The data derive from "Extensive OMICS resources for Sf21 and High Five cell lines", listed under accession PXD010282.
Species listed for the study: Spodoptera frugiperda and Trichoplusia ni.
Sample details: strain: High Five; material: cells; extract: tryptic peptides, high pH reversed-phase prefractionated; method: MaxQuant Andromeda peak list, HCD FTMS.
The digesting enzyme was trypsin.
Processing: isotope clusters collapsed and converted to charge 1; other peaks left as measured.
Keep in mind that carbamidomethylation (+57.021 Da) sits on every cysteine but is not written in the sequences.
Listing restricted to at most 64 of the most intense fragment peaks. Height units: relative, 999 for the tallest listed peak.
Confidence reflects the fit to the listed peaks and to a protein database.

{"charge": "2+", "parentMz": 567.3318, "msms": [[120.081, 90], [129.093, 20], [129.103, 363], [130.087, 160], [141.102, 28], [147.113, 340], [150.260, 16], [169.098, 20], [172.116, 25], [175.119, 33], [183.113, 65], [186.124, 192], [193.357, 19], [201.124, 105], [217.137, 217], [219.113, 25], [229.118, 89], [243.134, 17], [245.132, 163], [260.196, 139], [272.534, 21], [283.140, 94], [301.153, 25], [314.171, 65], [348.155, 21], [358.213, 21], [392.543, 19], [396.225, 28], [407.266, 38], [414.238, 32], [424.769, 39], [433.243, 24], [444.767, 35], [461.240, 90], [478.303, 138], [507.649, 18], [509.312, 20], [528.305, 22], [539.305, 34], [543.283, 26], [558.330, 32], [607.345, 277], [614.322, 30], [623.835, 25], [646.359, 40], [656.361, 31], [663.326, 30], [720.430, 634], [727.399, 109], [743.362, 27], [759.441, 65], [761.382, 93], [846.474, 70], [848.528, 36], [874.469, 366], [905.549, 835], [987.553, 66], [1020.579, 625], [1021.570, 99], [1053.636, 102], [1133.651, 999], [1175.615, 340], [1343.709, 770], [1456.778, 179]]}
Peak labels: 147.113 y1 +K, 260.196 y2 +I, 407.266 y3 +F, 478.303 y4 +A, 607.345 y5 +E, 720.430 y6 +L, 848.528 y7 +K, 424.769 y7(2+), 905.549 y8 +G, 1020.579 y9 +D, 229.118 b2 +LD, 414.238 b4 +GK, 656.361 b6 +LE, 727.399 b7 +A, 874.469 b8 +F, 987.553 b9 +I, 129.103 y1-H2O, 130.087 y1-NH3, 444.767 y8-NH3(2+), 396.225 b4-H2O, 509.312 b5-H2O, 201.124 a2, 846.474 a8, 558.330 precursor-H2O(2+), 1133.651 precursor, 186.124 int GK, 219.113 int AF, 243.134 int LE, 301.153 int DGK, 314.171 int LEA, 348.155 int EAF, 461.240 int LEAF, 120.081 imm F
Putative peptide: LDGKLEAFIK (confident)
Modified residues: none
Elemental formula: C53H88N12O15
Error: -0.1 ppm
From protein: Protein disulfide-isomerase (LOC113501793, A0A7E5WEJ6)
Taxon: Trichoplusia ni
Cleavage: one end was not made by the enzyme
Order taken from the database: none